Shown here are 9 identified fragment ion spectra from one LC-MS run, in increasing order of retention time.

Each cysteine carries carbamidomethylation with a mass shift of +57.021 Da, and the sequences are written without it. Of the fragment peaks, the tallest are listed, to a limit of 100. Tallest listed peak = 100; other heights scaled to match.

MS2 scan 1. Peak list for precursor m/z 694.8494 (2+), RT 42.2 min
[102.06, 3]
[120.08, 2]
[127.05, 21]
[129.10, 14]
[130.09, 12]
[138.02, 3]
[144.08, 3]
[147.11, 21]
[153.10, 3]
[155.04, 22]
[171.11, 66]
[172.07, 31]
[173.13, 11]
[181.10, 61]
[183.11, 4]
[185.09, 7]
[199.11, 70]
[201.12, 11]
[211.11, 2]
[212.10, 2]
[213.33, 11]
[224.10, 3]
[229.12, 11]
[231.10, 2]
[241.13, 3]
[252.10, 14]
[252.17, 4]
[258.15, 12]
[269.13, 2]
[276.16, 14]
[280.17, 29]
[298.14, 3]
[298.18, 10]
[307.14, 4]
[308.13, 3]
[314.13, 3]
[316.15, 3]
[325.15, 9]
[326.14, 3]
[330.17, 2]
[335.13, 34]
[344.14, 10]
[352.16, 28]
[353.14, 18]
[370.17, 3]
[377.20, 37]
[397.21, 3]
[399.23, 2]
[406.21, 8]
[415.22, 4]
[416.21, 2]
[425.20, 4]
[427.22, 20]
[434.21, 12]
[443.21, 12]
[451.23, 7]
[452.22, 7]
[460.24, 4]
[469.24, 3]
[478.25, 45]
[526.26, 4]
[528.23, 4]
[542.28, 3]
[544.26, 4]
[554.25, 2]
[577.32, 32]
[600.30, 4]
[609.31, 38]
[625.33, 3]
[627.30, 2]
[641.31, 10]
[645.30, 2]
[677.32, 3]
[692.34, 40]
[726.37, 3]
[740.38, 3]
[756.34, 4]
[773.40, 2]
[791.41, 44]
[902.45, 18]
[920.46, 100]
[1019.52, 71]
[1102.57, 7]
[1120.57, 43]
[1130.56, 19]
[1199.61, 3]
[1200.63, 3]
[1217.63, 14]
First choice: GNPTVEVDVTTEK
Match confidence: 0.99
Mods: none; Elemental formula: C58H97N15O24; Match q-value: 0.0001; Residues whose order the peaks leave open: G1-N2
Peak labels:
mz,ion
147.11,y1
276.16,y2
377.20,y3
478.25,y4
577.32,y5
692.34,y6
791.41,y7
920.46,y8
1019.52,y9
1120.57,y10
1217.63,y11
609.31,y11++
172.07,b2
269.13,b3
370.17,b4
469.24,b5
129.10,y1-H2O
130.09,y1-NH3
258.15,y2-H2O
460.24,y4-H2O
773.40,y7-H2O
902.45,y8-H2O
1102.57,y10-H2O
1199.61,y11-H2O
600.30,y11-H2O++
155.04,b2-NH3
252.10,b3-NH3
352.16,b4-H2O
353.14,b4-NH3
451.23,b5-H2O
452.22,b5-NH3
144.08,a2
241.13,a3
171.11,internal PT-CO
173.13,internal TV-CO
181.10,internal PT-H2O
183.11,internal TV-H2O
199.11,internal PT
201.12,internal TV
211.11,internal VE-H2O
212.10,internal NP
229.12,internal VE
231.10,internal TE
280.17,internal PTV-H2O
298.14,internal DVT-H2O
298.18,internal PTV
316.15,internal DVT
326.14,internal EVD-H2O
330.17,internal TVE
344.14,internal EVD
415.22,internal VDVT
427.22,internal PTVE
443.21,internal VEVD
641.31,internal PTVEVD
102.06,immonium E

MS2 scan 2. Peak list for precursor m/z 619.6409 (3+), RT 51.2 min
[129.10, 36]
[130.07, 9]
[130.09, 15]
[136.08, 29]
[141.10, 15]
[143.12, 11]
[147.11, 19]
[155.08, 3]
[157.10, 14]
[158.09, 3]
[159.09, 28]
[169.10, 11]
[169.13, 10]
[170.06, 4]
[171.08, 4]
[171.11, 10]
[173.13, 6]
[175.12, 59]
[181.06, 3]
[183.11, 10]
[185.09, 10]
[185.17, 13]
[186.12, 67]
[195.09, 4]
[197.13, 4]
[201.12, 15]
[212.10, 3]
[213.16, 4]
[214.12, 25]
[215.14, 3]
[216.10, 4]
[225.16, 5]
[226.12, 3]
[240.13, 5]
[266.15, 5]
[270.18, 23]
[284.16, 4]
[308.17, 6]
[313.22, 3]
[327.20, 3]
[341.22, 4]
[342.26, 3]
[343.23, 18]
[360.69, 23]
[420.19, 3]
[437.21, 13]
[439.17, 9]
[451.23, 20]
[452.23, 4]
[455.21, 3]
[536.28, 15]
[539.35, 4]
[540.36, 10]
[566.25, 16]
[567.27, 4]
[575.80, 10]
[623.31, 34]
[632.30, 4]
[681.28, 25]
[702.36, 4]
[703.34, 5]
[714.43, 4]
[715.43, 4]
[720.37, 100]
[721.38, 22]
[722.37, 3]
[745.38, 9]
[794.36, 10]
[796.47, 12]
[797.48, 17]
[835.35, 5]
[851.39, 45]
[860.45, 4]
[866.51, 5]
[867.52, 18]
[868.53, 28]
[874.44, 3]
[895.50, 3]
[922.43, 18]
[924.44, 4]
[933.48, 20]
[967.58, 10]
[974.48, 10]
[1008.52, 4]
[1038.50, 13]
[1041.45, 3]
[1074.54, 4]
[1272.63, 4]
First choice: NVLGHM[Oxidation]QQGGVPSVFDR
Match confidence: 0.99
Mods: oxidation on M6; Elemental formula: C79H125N25O25S; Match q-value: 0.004; Residues whose order the peaks leave open: N1-V2, G4-Q8, G9-V11, F15-D16
Peak labels:
mz,ion
175.12,y1
437.21,y3
536.28,y4
623.31,y5
720.37,y6
360.69,y6++
933.48,y9
214.12,b2
327.20,b3
924.44,b8
158.09,y1-NH3
420.19,y3-NH3
702.36,y6-H2O
703.34,y6-NH3
1272.63,y12-CH4SO
974.48,b10-CH4SO
186.12,a2
266.15,internal VPS-H2O
270.18,internal VLG
284.16,internal VPS
308.17,internal LGH
455.21,internal LGHM[Oxidation]
Probable co-eluting peptide: WDHPGQNTAGLDDFER [z=3] - b3 439.17, y4 566.25, y5 681.28, b7 835.35, y7 851.39, y8 922.43

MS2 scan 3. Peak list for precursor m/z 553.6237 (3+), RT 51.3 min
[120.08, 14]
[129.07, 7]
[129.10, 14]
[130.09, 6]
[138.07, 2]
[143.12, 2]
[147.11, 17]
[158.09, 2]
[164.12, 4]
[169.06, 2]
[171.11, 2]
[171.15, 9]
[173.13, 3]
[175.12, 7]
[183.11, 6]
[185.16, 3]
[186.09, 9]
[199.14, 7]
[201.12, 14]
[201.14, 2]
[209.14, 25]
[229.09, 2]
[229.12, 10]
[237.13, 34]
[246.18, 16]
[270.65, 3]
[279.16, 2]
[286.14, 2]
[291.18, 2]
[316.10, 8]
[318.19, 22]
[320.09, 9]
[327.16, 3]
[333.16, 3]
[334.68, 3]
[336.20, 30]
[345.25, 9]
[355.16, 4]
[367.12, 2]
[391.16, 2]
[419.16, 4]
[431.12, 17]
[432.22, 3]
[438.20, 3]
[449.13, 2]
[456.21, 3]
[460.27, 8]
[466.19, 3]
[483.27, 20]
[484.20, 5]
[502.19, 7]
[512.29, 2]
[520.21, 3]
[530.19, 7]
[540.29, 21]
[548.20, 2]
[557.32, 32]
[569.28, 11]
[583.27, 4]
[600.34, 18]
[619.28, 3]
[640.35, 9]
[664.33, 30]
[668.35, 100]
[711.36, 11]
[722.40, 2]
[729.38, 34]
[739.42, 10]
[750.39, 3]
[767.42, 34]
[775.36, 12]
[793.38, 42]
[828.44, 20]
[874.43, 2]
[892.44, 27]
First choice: HVVFGQVVEGM[Oxidation]DVVK
Match confidence: 0.99
Mods: oxidation on M11; Elemental formula: C74H119N19O22S; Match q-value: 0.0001; Residues whose order the peaks leave open: H1-V2, G10-M11
Peak labels:
mz,ion
147.11,y1
246.18,y2
345.25,y3
173.13,y3++
460.27,y4
664.33,y6
793.38,y7
892.44,y8
237.13,b2
336.20,b3
483.27,b4
540.29,b5
270.65,b5++
668.35,b6
334.68,b6++
767.42,b7
129.10,y1-H2O
130.09,y1-NH3
600.34,y6-CH4SO
729.38,y7-CH4SO
775.36,y7-H2O
828.44,y8-CH4SO
874.43,y8-H2O
318.19,b3-H2O
750.39,b7-NH3
209.14,a2
640.35,a6
739.42,a7
158.09,internal GQ-CO
171.15,internal VV-CO
186.09,internal GQ
199.14,internal VV
201.12,internal VE-CO
229.12,internal VE
286.14,internal VEG
320.09,internal GM[Oxidation]D
333.16,internal FGQ
419.16,internal GM[Oxidation]DV
432.22,internal VFGQ
449.13,internal EGM[Oxidation]D
120.08,immonium F

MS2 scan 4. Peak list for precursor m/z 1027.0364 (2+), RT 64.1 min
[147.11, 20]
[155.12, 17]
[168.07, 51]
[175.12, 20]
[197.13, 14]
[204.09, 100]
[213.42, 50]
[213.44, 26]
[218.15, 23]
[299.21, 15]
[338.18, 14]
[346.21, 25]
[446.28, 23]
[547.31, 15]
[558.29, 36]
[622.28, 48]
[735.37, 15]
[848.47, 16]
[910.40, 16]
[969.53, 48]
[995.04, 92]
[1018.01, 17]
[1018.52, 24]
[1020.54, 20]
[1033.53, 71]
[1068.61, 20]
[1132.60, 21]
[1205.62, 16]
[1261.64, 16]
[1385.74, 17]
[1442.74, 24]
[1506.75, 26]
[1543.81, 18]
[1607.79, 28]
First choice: KVAFTGSTEVGQLIM[Oxidation]EGAAK
Match confidence: 0.99
Mods: oxidation on M15; Elemental formula: C89H149N23O30S; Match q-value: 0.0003; Residues whose order the peaks leave open: K1-A3, G6-T8, G11-Q12, M15-E16, G17-A18
Peak labels:
mz,ion
147.11,y1
218.15,y2
346.21,y4
622.28,y6
735.37,y7
1033.53,y10
1132.60,y11
1261.64,y12
1506.75,y15
1607.79,y16
299.21,b3
446.28,b4
1020.54,b10
1205.62,b12
969.53,y10-CH4SO
1068.61,y11-CH4SO
558.29,y11-NH3++
995.04,p-CH4SO++
1018.52,p-NH3++

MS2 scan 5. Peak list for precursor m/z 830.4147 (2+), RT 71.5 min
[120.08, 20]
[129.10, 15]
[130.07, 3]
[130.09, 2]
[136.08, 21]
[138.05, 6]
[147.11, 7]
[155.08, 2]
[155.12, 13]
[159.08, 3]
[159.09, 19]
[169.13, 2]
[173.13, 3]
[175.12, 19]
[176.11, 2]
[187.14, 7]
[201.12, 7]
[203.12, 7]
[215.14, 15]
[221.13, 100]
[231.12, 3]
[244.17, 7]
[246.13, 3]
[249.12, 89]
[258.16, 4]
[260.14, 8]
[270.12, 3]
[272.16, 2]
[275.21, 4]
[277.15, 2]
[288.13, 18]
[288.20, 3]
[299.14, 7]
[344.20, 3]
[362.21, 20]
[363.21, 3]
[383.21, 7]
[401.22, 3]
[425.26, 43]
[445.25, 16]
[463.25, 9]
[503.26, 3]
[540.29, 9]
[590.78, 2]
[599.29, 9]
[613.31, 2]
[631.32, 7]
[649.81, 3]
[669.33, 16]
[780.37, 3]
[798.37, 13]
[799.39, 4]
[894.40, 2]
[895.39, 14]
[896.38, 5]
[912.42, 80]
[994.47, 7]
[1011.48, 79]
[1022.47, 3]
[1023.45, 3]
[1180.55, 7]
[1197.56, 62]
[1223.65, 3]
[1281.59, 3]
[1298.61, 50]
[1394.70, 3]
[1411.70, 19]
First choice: TFLTWVNEEDHLR
Match confidence: 0.90
Mods: none; Elemental formula: C75H110N20O23; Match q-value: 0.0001; Residues whose order the peaks leave open: T1-F2
Peak labels:
mz,ion
175.12,y1
288.20,y2
425.26,y3
540.29,y4
669.33,y5
798.37,y6
912.42,y7
1011.48,y8
1197.56,y9
599.29,y9++
1298.61,y10
649.81,y10++
1411.70,y11
249.12,b2
362.21,b3
463.25,b4
780.37,y6-H2O
894.40,y7-H2O
895.39,y7-NH3
994.47,y8-NH3
1180.55,y9-NH3
590.78,y9-NH3++
1281.59,y10-NH3
344.20,b3-H2O
445.25,b4-H2O
631.32,b5-H2O
221.13,a2
187.14,internal LT-CO
215.14,internal LT
260.14,internal TW-CO
270.12,internal TW-H2O
288.13,internal TW
383.21,internal LTW-H2O
401.22,internal LTW
120.08,immonium F
159.09,immonium W

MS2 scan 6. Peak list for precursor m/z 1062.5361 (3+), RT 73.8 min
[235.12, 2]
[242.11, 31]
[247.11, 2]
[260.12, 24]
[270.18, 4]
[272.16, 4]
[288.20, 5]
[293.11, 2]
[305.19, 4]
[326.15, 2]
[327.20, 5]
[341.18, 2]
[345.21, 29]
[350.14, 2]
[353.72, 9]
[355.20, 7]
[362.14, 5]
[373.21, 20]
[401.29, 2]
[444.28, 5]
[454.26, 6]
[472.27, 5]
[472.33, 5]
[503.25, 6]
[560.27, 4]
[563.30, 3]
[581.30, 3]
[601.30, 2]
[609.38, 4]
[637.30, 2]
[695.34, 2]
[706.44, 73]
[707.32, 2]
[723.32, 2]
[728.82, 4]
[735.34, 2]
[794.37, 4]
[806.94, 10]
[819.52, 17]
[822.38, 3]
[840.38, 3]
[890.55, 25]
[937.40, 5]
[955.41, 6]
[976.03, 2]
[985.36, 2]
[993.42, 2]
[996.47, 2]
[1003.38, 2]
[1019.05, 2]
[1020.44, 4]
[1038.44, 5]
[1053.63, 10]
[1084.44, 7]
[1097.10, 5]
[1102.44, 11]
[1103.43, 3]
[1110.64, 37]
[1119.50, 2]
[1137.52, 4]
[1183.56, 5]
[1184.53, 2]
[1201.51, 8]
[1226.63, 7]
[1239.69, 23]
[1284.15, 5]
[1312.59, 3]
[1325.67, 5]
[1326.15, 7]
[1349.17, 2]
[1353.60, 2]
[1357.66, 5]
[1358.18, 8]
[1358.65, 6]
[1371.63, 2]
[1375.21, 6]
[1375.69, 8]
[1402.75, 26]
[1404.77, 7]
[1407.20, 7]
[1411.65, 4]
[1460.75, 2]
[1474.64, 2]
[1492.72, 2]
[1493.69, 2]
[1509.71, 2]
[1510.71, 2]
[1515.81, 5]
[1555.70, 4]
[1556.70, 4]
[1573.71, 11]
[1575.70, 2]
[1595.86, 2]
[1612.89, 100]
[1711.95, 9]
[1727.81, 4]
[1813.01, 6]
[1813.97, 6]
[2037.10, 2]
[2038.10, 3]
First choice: TTGIVM[Oxidation]DSGDGVSHTVPIYEGYALPHAILR
Match confidence: 0.99
Mods: oxidation on M6; Elemental formula: C141H221N37O45S; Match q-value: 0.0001; Residues whose order the peaks leave open: T1-G3, S8-D10, G11-V12, S13-H14, L29-R30
Peak labels:
mz,ion
288.20,y2
401.29,y3
472.33,y4
609.38,y5
305.19,y5++
706.44,y6
353.72,y6++
819.52,y7
890.55,y8
1053.63,y9
1110.64,y10
1239.69,y11
1402.75,y12
1515.81,y13
1612.89,y14
806.94,y14++
1711.95,y15
1813.01,y16
2037.10,y18
1019.05,y18++
1097.10,y20++
1226.63,y23++
1284.15,y24++
1407.20,y26++
260.12,b3
373.21,b4
472.27,b5
993.42,b10
1474.64,b15
1573.71,b16
1357.66,b26++
345.21,y6-NH3++
1595.86,y14-NH3
1349.17,y25-NH3++
1375.21,y26-CH4SO++
242.11,b3-H2O
355.20,b4-H2O
454.26,b5-H2O
601.30,b6-H2O
728.82,b15-H2O++
1509.71,b16-CH4SO
1555.70,b16-H2O
444.28,a5
235.12,internal PH
247.11,internal VM[Oxidation]
270.18,internal GIV
272.16,internal TGI
293.11,internal YE
326.15,internal SHT
350.14,internal YEG
362.14,internal VM[Oxidation]D
503.25,internal PIYE
560.27,internal PIYEG
1510.71,b16-CH4SO 13C
1556.70,b16-H2O 13C
2038.10,y18 13C

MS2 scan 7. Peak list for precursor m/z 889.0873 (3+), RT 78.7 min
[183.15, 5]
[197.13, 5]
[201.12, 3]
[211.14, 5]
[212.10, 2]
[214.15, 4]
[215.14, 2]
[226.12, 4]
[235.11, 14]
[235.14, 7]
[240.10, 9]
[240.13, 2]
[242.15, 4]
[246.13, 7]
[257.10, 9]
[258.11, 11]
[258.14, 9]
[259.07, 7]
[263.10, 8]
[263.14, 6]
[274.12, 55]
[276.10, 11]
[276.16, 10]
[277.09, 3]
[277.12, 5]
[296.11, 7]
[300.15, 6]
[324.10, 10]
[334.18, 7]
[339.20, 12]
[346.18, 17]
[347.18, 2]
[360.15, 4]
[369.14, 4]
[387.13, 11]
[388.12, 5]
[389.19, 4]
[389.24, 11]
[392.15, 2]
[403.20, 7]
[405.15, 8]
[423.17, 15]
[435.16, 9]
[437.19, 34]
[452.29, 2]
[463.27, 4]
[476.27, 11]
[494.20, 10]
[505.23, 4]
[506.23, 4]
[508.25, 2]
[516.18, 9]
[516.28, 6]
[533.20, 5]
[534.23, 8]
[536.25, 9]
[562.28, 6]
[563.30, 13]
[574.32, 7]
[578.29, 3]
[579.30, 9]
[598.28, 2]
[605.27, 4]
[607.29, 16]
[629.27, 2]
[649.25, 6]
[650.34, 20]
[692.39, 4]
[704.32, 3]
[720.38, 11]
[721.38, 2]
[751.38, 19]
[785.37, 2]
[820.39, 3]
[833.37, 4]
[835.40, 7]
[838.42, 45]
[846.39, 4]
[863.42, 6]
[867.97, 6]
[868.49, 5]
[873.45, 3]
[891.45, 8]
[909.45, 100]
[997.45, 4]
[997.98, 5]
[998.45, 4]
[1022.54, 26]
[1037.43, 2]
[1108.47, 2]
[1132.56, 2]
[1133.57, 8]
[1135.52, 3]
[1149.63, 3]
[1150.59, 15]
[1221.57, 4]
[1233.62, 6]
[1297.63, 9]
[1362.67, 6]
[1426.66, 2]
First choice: LCYVALDFEQEM[Oxidation]QIASTSSSLEK
Match confidence: 0.99
Mods: oxidation on M12; Elemental formula: C114H181N27O42S2; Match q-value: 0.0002; Residues whose order the peaks leave open: L1-C2, L6-D7, F8-E11, E22-K23
Peak labels:
mz,ion
276.16,y2
389.24,y3
476.27,y4
563.30,y5
650.34,y6
751.38,y7
838.42,y8
909.45,y9
1022.54,y10
1150.59,y11
1297.63,y12
274.12,b2
437.19,b3
536.25,b4
607.29,b5
835.40,b7
258.14,y2-H2O
1133.57,y11-NH3
1221.57,b10-H2O
246.13,a2
201.12,internal SL
214.15,internal QI-CO
235.11,internal DF-CO
235.14,internal YV-CO
240.10,internal EQ-H2O
242.15,internal QI
258.11,internal EQ
259.07,internal EM[Oxidation]-H2O
263.10,internal DF
263.14,internal YV
276.10,internal M[Oxidation]Q
277.09,internal EM[Oxidation]
277.12,internal FE
296.11,internal CY-CO
300.15,internal ALD
324.10,internal CY
334.18,internal YVA
387.13,internal QEM[Oxidation]-H2O
389.19,internal M[Oxidation]QI
392.15,internal DFE
405.15,internal QEM[Oxidation]
423.17,internal CYV
494.20,internal CYVA
505.23,internal LDFE
533.20,internal QEM[Oxidation]Q

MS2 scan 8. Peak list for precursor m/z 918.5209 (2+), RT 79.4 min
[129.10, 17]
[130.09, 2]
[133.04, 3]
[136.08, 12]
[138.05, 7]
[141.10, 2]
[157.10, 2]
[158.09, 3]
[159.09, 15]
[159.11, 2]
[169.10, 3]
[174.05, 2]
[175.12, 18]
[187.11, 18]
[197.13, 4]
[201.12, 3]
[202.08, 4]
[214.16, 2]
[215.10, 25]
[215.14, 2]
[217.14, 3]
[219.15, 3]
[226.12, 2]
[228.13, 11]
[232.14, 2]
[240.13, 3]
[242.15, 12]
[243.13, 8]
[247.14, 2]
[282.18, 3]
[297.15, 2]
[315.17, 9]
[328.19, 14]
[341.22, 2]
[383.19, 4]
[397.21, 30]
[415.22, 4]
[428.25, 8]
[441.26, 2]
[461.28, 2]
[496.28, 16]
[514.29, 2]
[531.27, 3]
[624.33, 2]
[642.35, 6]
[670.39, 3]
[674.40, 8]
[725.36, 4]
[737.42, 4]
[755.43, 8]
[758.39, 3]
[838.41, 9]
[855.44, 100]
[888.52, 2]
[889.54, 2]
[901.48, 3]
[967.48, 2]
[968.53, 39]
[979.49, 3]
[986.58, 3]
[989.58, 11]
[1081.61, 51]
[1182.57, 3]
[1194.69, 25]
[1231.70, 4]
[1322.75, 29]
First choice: DVLSVQIIIPQNQVNR
Match confidence: 0.99
Mods: none; Elemental formula: C80H138N24O25; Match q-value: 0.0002; Residues whose order the peaks leave open: D1-V2, Q11-N15
Peak labels:
mz,ion
175.12,y1
758.39,y6
855.44,y7
968.53,y8
1081.61,y9
1194.69,y10
1322.75,y11
215.10,b2
328.19,b3
415.22,b4
642.35,b6
755.43,b7
158.09,y1-NH3
838.41,y7-NH3
397.21,b4-H2O
496.28,b5-H2O
737.42,b7-H2O
187.11,a2
201.12,internal LS
214.16,internal QI-CO
226.12,internal PQ
228.13,internal VQ
242.15,internal QI
297.15,internal SVQ-H2O
315.17,internal SVQ
428.25,internal LSVQ

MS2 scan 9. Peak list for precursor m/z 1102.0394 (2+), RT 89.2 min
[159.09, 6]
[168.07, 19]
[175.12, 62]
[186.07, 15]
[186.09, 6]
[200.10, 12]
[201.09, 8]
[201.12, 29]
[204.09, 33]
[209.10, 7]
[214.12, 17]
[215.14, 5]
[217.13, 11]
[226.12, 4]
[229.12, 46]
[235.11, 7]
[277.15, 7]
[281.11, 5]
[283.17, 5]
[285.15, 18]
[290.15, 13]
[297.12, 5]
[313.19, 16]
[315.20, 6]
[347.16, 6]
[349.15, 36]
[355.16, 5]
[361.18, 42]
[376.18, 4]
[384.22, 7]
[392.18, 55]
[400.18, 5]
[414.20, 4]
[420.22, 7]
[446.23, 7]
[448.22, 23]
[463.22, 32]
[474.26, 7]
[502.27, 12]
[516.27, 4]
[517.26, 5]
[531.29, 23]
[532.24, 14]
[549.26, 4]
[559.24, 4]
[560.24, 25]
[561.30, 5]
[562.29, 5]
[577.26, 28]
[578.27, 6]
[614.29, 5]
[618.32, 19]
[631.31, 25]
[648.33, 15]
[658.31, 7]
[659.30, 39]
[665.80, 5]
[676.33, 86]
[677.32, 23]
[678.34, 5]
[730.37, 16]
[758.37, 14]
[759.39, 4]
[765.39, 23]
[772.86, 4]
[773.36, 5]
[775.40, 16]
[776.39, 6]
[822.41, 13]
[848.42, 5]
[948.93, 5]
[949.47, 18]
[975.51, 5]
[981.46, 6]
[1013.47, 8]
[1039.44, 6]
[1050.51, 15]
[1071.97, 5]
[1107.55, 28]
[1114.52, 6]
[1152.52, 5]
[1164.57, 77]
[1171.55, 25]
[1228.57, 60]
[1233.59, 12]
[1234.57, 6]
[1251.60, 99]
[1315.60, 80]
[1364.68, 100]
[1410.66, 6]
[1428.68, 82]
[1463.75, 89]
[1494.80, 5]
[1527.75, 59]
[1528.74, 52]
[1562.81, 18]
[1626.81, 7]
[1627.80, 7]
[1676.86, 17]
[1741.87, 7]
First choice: DLYANVVLSGGTTM[Oxidation]FSGIADR
Match confidence: 0.99
Mods: oxidation on M14; Elemental formula: C95H151N25O33S; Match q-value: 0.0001; Residues whose order the peaks leave open: D1-L2, T13-M14
Peak labels:
mz,ion
175.12,y1
290.15,y2
361.18,y3
474.26,y4
531.29,y5
618.32,y6
765.39,y7
1013.47,y9
1114.52,y10
1171.55,y11
1228.57,y12
1315.60,y13
1428.68,y14
1527.75,y15
1626.81,y16
229.12,b2
392.18,b3
463.22,b4
577.26,b5
676.33,b6
775.40,b7
975.51,b9
848.42,y8-CH4SO
949.47,y9-CH4SO
1050.51,y10-CH4SO
1164.57,y12-CH4SO
1251.60,y13-CH4SO
1364.68,y14-CH4SO
1410.66,y14-H2O
1463.75,y15-CH4SO
1562.81,y16-CH4SO
1676.86,y17-CH4SO
560.24,b5-NH3
659.30,b6-NH3
758.37,b7-NH3
201.12,a2
549.26,a5
648.33,a6
214.12,internal NV
235.11,internal YA
277.15,internal LY
285.15,internal ANV
313.19,internal NVV
349.15,internal YAN
384.22,internal ANVV
448.22,internal YANV
1627.80,y16 13C

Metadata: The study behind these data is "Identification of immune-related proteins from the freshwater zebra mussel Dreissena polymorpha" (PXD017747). The sample originates from Dreissena polymorpha. Proteolysis was carried out with trypsin. Instrument used: Q Exactive HF.